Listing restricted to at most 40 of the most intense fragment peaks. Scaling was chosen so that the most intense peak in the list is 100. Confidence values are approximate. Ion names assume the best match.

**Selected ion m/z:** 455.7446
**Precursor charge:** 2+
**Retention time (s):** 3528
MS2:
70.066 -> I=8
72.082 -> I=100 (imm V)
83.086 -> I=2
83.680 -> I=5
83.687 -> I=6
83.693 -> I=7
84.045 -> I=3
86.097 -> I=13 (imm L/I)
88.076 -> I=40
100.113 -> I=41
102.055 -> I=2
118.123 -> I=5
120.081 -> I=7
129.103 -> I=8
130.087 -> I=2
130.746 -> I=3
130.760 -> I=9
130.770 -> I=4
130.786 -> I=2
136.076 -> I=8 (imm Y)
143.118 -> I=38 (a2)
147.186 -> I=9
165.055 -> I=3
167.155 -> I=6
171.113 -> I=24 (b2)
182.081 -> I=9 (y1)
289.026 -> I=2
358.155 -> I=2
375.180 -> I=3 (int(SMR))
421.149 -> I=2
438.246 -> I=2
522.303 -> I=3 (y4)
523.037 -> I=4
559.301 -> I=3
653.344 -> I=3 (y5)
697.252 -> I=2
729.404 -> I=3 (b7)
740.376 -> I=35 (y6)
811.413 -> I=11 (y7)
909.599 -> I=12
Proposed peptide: VASMRLAY 99%
Calculated monoisotopic mass: 909.4742 Da; Intensity explained: 55%; Protein's organism: Homo sapiens; Observed mass: 909.475 Da; Residues whose order the peaks leave open: R5-A7

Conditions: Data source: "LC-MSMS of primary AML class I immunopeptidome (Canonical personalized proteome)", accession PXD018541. Sample: Homo sapiens. Experimental condition: material: leukemic blasts; clinical group: acute myeloid leukemia; extract: MHC class I peptides. Was there a digestion step? No, the peptides were measured without protease treatment. Instrument of acquisition: Q Exactive HF.